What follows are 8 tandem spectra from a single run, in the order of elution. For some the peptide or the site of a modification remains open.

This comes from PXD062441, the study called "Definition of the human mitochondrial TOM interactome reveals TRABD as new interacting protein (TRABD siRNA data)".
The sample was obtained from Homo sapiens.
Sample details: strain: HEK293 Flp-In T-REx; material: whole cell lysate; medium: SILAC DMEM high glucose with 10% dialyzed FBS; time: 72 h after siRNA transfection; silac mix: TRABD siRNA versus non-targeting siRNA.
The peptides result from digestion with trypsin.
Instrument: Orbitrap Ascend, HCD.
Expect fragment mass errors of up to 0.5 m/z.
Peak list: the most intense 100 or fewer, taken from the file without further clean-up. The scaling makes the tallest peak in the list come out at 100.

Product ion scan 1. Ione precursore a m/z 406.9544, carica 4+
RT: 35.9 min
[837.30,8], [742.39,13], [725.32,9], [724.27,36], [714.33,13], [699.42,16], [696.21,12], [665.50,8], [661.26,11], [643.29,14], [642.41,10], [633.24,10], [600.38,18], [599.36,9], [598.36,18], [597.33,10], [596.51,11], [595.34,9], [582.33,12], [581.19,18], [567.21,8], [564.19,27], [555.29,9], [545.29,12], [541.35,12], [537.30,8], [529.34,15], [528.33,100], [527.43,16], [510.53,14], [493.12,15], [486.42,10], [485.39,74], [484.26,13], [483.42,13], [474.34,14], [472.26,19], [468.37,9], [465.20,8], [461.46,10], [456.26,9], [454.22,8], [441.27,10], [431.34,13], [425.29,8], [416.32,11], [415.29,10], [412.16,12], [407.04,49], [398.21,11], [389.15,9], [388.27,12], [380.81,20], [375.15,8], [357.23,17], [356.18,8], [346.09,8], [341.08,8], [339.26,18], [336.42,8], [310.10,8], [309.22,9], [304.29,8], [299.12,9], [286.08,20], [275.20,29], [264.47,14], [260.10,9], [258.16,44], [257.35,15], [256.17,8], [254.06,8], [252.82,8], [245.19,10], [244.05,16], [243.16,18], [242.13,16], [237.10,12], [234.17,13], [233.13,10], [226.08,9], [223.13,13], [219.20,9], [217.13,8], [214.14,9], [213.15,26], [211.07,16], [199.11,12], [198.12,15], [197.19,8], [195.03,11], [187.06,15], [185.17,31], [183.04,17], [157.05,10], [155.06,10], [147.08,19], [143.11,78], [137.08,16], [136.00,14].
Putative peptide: [+57.0215]-DLEEDHAC[+57.0215]IPIKK (prob. 0.60); or something else (prob. 0.40)
Annotated peaks: 147.08 y1, 258.16 a2, 275.20 y2, 286.08 b2, 388.27 y3, 415.29 y7++ or b3, 425.29 b7-H2O++, 485.39 y4, 486.42 y4 isotope, 541.35 y9++, 598.36 y5, 599.36 y5 isotope

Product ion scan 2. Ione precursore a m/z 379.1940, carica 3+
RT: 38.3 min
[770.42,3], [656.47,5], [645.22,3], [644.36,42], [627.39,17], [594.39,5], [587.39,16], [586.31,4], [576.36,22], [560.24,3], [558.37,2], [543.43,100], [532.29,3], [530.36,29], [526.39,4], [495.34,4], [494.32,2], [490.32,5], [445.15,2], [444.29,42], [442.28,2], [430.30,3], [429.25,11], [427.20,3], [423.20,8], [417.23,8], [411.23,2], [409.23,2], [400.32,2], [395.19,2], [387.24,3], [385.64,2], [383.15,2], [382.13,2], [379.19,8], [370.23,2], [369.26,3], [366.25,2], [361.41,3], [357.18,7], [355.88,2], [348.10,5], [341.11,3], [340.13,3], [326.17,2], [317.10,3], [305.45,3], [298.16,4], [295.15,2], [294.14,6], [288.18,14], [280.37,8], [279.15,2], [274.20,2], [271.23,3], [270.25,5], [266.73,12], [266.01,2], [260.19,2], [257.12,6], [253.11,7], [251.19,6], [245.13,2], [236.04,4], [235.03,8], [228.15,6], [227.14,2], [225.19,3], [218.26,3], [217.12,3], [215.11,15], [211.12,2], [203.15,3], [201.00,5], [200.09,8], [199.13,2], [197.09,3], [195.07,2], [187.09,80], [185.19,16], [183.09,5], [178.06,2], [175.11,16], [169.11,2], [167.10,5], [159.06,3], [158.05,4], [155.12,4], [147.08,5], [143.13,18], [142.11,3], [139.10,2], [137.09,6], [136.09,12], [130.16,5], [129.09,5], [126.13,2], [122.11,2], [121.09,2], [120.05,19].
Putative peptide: HDLGHFMLR[+10.0083] (prob. 0.99)
Modifications: a heavy SILAC label on R9
Annotated peaks: 120.05 imm F, 185.19 y1, 215.11 y3++, 253.11 b2, 298.16 y2, 366.25 b3, 423.20 b4, 429.25 y3, 430.30 y3 isotope, 560.24 b5, 576.36 y4, 770.42 y6

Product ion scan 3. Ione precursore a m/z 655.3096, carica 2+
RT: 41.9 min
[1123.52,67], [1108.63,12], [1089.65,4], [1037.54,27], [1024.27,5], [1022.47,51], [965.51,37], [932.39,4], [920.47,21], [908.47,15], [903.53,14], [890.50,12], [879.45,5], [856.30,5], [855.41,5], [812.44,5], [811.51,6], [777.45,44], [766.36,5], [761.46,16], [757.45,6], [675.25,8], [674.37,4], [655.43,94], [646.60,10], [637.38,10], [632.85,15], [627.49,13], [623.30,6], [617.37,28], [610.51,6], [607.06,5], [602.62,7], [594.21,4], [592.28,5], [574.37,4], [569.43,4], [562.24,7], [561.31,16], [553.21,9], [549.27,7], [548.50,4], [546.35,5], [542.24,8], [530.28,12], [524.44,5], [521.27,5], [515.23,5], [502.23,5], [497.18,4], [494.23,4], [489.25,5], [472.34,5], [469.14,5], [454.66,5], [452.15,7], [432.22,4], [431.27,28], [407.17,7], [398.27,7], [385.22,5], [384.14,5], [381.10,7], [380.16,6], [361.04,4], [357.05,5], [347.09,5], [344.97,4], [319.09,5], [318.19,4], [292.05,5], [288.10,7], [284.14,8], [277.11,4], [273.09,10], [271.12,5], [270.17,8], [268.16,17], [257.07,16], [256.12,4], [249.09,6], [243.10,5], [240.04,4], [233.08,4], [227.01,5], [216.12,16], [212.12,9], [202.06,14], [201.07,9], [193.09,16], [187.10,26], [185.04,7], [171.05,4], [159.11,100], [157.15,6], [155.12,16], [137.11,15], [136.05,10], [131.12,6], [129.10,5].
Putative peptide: NSAFESLYQDK[+8.0142] (prob. 0.99)
Modifications: a heavy SILAC label on K11
Annotated peaks: 136.05 imm Y, 137.11 y1-H2O, 155.12 y1, 185.04 b2-NH3, 202.06 b2, 256.12 b3-NH3, 270.17 y2, 273.09 b3, 398.27 y3, 521.27 a5, 549.27 b5, 561.31 y4, 562.24 y4 isotope, 646.60 precursor-H2O++, 674.37 y5, 761.46 y6, 890.50 y7, 1022.47 b9-H2O, 1037.54 y8, 1108.63 y9

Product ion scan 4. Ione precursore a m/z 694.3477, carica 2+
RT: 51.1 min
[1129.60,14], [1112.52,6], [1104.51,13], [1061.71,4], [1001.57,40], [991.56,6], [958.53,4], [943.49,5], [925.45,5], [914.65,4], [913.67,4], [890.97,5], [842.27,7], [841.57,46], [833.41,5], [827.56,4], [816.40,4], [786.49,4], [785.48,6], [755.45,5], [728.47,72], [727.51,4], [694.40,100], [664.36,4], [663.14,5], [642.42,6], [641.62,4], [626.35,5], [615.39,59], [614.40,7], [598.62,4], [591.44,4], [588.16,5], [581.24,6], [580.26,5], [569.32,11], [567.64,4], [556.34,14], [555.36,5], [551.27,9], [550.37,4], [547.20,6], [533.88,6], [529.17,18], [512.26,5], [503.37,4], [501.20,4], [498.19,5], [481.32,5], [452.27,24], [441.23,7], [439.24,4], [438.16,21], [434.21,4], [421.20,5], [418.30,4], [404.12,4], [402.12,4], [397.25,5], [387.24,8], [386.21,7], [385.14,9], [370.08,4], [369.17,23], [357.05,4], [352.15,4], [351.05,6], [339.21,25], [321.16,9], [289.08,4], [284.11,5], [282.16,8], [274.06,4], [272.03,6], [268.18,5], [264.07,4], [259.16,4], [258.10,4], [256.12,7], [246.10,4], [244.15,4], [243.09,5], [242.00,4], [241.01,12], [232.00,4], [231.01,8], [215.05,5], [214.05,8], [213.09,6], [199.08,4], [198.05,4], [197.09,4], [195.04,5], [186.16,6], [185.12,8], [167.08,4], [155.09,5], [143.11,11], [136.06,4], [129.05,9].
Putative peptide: EEQC[+57.0215]ILYLGPR[+10.0083] (prob. 0.99)
Modifications: carbamidomethylation on C4 and a heavy SILAC label on R11
Annotated peaks: 136.06 imm Y, 185.12 y1, 231.01 a2, 241.01 b2-H2O, 259.16 b2, 282.16 y2, 321.16 y3-H2O, 339.21 y3, 369.17 b3-H2O, 387.24 b3, 452.27 y4, 529.17 b4-H2O, 547.20 b4, 615.39 y5, 728.47 y6, 755.45 b6-H2O, 841.57 y7, 1001.57 y8, 1129.60 y9

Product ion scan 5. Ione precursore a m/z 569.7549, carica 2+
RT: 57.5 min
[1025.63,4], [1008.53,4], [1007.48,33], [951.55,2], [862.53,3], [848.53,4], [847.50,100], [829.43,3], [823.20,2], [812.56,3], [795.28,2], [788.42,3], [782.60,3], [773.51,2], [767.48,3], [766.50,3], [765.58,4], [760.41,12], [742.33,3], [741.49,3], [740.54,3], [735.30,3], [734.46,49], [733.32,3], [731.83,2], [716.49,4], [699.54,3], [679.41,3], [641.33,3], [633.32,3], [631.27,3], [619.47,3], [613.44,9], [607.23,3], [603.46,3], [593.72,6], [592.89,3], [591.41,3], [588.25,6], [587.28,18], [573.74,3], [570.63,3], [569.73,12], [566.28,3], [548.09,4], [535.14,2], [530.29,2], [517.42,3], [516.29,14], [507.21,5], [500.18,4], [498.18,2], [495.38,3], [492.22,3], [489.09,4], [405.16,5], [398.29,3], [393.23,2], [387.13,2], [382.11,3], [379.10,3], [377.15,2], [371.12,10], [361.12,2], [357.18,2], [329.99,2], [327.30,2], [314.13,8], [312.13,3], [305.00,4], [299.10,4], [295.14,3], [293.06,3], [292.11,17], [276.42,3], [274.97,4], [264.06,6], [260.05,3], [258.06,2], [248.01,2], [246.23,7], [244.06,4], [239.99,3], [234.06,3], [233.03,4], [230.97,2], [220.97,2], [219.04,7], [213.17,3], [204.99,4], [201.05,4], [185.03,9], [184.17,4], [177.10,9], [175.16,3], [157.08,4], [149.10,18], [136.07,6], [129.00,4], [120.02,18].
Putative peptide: MC[+57.0215]SFLEWR[+10.0083] (prob. 0.99)
Modifications: carbamidomethylation on C2 and a heavy SILAC label on R8
Annotated peaks: 120.02 imm F, 185.03 y1, 264.06 a2, 292.11 b2, 361.12 b3-H2O, 371.12 y2, 379.10 b3, 500.18 y3, 613.44 y4, 760.41 y5, 829.43 y6-H2O, 847.50 y6, 848.53 y6 isotope, 1007.48 y7, 1008.53 y7 isotope

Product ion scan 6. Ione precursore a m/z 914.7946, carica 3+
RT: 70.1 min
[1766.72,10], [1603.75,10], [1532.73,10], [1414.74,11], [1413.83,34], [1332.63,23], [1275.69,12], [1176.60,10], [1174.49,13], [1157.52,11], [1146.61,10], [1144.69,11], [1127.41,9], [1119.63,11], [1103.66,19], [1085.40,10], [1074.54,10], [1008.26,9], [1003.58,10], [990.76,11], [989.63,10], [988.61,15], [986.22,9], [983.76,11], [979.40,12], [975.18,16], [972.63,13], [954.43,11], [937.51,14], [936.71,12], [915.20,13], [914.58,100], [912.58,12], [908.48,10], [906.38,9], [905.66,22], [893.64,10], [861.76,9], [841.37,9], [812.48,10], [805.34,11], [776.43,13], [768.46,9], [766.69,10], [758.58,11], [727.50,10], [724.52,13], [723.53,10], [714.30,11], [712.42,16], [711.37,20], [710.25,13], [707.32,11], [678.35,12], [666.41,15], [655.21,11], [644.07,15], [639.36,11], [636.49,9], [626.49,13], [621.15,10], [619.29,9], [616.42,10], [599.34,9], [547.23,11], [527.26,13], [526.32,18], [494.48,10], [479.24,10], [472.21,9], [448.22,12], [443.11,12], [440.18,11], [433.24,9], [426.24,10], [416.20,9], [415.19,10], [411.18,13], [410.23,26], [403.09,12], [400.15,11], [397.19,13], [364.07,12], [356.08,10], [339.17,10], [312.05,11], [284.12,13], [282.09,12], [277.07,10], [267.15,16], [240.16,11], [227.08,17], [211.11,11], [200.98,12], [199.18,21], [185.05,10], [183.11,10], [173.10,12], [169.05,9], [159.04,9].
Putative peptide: LLESLGYSLYASLGTADFYTEHGVK[+8.0142] (prob. 0.99)
Modifications: a heavy SILAC label on K25
Annotated peaks: 199.18 a2, 227.08 b2, 356.08 b3, 415.19 a4, 443.11 b4, 448.22 y4, 678.35 y6, 723.53 y13++, 766.69 y14++, 776.43 b7, 841.37 y7, 988.61 y8, 989.63 y8 isotope, 1074.54 b20-H2O++, 1103.66 y9, 1174.49 y10, 1275.69 y11, 1332.63 y12, 1532.73 y14, 1603.75 y15, 1766.72 y16

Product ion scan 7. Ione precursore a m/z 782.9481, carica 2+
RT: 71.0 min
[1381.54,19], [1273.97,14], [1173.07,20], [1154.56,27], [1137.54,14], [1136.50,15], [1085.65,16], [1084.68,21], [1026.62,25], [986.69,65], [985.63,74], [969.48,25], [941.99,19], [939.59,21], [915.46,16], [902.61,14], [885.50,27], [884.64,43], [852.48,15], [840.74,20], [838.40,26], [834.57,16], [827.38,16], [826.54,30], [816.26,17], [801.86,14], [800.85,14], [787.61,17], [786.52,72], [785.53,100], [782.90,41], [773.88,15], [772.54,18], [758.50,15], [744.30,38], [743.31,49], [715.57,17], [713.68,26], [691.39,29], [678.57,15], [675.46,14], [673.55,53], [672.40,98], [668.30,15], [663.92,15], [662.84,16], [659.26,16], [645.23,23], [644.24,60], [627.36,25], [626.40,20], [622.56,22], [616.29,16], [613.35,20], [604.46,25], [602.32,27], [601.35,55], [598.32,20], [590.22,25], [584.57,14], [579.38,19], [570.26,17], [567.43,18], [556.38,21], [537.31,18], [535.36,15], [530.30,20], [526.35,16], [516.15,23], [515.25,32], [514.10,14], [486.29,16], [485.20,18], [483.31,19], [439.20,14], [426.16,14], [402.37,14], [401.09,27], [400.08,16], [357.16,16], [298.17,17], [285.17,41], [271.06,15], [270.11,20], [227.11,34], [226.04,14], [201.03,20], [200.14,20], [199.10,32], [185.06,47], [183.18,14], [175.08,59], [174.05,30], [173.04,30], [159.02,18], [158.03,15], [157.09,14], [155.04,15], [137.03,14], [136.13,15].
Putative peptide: IALLQSLLDDANLR[+10.0083] (prob. 0.90)
Modifications: a heavy SILAC label on R14
Annotated peaks: 157.09 a2, 185.06 y1 or b2, 270.11 a3, 298.17 y2 or b3, 483.31 y4, 598.32 y5, 626.40 b6, 773.88 precursor-H2O++, 826.54 y7, 827.38 y7 isotope, 834.57 b8-H2O, 852.48 b8, 939.59 y8, 1026.62 y9, 1136.50 b11-NH3 or y10-H2O, 1154.56 y10

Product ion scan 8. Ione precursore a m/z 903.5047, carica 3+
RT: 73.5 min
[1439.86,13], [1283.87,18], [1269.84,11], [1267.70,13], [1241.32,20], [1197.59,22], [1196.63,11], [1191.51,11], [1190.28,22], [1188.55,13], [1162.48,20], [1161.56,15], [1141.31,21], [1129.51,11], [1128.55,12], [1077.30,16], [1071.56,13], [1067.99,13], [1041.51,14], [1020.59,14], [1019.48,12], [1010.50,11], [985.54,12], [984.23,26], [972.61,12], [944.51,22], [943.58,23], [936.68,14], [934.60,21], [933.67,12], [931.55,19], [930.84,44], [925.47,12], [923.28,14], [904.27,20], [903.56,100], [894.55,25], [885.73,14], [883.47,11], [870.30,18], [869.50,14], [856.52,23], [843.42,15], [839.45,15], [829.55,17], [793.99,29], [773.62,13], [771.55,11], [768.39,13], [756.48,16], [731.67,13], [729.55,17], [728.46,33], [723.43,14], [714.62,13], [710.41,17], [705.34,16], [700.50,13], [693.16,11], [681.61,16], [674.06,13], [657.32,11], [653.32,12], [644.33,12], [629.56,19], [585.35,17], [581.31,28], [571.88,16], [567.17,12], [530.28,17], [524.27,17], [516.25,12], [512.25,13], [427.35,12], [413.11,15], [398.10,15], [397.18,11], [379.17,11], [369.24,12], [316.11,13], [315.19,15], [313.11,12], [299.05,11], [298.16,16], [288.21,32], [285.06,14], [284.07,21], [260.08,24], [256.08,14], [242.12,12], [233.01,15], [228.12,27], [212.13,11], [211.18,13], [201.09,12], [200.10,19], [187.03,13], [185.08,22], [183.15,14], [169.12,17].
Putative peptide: ISEPEADVESVLGVSNLLQVLQK[+8.0142]PK[+8.0142] (prob. 0.99)
Modifications: a heavy SILAC label on K23 and a heavy SILAC label on K25
Annotated peaks: 427.35 b4, 516.25 y4, 629.56 y5, 710.41 y6-H2O, 728.46 y6, 729.55 y6 isotope, 793.99 y22+++, 856.52 y7, 870.30 y16++ or b17++, 934.60 y17++, 984.23 y18++, 1041.51 y19++, 1077.30 y20++, 1128.55 a11, 1161.56 b22++, 1190.28 y22++, 1196.63 y10, 1283.87 y11, 1439.86 y13